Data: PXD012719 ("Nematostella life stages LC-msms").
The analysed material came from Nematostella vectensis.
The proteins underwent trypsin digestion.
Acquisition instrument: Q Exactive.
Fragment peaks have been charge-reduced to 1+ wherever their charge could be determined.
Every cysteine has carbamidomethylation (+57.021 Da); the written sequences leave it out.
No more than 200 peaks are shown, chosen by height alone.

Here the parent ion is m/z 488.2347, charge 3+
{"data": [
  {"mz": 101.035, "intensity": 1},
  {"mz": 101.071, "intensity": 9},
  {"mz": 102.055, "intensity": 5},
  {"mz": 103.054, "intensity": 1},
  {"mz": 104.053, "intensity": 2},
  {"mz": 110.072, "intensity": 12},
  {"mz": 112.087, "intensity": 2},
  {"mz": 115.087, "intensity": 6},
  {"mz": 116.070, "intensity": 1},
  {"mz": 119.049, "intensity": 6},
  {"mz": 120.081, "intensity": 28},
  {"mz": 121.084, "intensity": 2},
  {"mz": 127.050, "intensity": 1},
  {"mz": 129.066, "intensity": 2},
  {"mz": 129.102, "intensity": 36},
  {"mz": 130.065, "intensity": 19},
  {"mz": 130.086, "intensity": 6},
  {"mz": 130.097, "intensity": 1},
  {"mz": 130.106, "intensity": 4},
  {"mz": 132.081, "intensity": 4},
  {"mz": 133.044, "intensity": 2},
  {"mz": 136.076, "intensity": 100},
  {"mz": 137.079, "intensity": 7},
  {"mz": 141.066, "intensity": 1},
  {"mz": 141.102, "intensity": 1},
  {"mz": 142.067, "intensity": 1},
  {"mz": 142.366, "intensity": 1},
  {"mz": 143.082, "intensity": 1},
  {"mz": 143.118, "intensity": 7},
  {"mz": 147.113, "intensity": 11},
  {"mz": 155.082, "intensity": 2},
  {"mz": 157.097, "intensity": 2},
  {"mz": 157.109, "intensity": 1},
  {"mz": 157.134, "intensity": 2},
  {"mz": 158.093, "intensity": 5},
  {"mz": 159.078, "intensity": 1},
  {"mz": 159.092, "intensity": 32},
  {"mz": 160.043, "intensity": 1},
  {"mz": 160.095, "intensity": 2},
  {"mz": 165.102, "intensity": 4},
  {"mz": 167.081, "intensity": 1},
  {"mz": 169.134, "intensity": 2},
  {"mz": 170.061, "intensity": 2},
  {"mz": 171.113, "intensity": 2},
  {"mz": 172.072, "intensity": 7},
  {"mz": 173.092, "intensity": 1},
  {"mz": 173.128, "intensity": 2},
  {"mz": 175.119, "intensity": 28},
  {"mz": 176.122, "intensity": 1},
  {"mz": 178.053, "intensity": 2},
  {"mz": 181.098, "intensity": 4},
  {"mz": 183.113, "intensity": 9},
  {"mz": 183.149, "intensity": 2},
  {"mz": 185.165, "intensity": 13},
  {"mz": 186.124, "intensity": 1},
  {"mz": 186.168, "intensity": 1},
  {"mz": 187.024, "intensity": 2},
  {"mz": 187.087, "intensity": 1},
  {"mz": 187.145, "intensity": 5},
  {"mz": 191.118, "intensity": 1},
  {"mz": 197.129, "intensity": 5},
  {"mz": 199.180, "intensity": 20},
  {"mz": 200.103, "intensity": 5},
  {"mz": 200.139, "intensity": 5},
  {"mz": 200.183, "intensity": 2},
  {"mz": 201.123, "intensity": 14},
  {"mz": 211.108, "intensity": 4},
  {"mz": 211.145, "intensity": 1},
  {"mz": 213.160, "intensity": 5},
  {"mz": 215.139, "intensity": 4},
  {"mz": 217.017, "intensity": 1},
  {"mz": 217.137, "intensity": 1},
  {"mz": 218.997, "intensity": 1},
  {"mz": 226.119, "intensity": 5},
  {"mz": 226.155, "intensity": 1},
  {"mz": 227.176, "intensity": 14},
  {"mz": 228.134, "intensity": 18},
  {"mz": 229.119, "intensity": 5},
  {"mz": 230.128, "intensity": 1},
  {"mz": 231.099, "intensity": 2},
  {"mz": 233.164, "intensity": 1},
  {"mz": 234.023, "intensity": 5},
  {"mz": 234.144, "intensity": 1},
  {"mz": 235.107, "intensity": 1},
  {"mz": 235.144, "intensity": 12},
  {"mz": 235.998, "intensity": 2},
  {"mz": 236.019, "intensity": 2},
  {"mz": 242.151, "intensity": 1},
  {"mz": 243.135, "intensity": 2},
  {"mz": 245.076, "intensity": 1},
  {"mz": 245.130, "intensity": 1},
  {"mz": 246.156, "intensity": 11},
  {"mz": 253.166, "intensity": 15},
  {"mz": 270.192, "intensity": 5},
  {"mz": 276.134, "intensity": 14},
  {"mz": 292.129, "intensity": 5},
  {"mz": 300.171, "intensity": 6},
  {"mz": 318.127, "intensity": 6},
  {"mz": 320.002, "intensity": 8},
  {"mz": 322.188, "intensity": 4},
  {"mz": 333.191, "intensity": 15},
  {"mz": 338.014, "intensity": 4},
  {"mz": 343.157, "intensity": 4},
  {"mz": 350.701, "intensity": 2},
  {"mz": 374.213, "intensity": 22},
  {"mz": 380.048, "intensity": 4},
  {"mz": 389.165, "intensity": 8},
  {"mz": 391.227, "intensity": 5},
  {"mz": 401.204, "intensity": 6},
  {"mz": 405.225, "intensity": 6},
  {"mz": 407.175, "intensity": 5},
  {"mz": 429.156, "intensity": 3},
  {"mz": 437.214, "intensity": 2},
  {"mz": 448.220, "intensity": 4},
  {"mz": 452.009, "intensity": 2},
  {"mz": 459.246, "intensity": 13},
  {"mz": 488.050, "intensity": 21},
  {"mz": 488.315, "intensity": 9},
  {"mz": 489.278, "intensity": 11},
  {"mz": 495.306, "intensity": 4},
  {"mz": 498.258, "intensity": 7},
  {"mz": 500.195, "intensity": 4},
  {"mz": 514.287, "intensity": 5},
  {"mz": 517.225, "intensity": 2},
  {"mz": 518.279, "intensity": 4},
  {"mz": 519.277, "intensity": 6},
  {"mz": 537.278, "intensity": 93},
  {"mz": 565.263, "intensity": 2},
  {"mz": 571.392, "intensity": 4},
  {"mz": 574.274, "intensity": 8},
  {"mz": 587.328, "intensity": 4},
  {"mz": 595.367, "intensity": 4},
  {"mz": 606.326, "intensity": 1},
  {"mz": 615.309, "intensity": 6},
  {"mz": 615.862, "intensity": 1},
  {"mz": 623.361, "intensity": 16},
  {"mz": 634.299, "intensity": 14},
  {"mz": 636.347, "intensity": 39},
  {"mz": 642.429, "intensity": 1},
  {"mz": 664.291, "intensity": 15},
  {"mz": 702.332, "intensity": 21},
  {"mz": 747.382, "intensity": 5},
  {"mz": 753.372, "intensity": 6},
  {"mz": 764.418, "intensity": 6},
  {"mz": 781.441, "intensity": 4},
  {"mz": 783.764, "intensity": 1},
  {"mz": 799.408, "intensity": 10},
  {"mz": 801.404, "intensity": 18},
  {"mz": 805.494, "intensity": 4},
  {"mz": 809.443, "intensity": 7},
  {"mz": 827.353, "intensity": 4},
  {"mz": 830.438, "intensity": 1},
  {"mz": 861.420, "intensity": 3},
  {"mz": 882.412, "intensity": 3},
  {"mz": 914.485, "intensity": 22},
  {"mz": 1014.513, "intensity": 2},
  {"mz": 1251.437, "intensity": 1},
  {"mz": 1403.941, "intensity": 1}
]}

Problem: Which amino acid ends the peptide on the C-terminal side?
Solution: Arginine [R].

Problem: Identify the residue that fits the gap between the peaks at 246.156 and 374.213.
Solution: The step is 128.057; glutamine (Q) has residue mass 128.059 and matches it.

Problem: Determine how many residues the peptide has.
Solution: It contains 11 residues.

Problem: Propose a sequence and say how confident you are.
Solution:
#1 FQMWAYVYQAR (near certain)

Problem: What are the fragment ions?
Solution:
immonium Q	101.071
immonium M	104.053
immonium R-17	112.087
immonium F	120.081
immonium F 13C	121.084
immonium Y	136.076
immonium Y 13C	137.079
y1-18	157.109
y1-17	158.093
immonium W	159.092
immonium W 13C	160.095
y1	175.119
y1 13C	176.122
internal-QA	200.103
internal-AY	235.107
y2	246.156
b2	276.134
internal-YQ	292.129
internal-MW	318.127
y3	374.213
b3-18	389.165
b3	407.175
internal-QMWA	517.225
y4	537.278
y5	636.347
b5	664.291
y6	799.408
b6	827.353